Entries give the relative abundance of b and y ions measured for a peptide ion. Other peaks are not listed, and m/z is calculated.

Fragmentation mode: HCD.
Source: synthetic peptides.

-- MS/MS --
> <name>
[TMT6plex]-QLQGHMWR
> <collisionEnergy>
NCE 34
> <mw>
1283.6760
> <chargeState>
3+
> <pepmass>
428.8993
|Peak m/z|Relative intensity %|assignment|
|:---|:---|:---|
|175.119|31|y1|
|315.152|45|y4(2+)|
|343.663|12|y5(2+)|
|358.229|100|b1|
|361.198|41|y2|
|397.230|16|b5(2+)|
|407.693|1|y6(2+)|
|462.750|2|b6(2+)|
|464.235|2|y7(2+)|
|471.313|48|b2|
|492.239|74|y3|
|599.371|18|b3|
|629.298|14|y4|
|656.393|25|b4|
|686.319|29|y5|
|793.452|1|b5|
|814.378|4|y6|
|927.462|3|y7|

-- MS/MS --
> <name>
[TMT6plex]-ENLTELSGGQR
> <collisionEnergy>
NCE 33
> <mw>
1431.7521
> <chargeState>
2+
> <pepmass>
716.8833
|Peak m/z|Relative intensity %|assignment|
|:---|:---|:---|
|175.119|56|y1|
|359.213|67|b1|
|417.220|15|y4|
|473.256|42|b2|
|504.252|24|y5|
|586.340|44|b3|
|617.337|60|y6|
|687.387|41|b4|
|746.379|25|y7|
|816.430|100|b5|
|847.427|49|y8|
|929.514|51|b6|
|960.511|31|y9|
|1016.546|33|b7|
|1073.568|18|b8|
|1074.554|76|y10|
|1130.589|30|b9|
|1258.648|33|b10|

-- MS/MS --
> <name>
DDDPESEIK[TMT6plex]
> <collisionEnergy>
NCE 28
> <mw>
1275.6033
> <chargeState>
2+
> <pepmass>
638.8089
|Peak m/z|Relative intensity %|assignment|
|:---|:---|:---|
|231.061|7|b2|
|346.088|15|b3|
|376.276|53|y1|
|443.141|5|b4|
|466.269|100|y6(2+)|
|489.360|55|y2|
|523.782|13|y7(2+)|
|572.183|4|b5|
|618.402|18|y3|
|659.216|7|b6|
|705.434|40|y4|
|788.258|11|b7|
|834.477|12|y5|
|901.342|7|b8|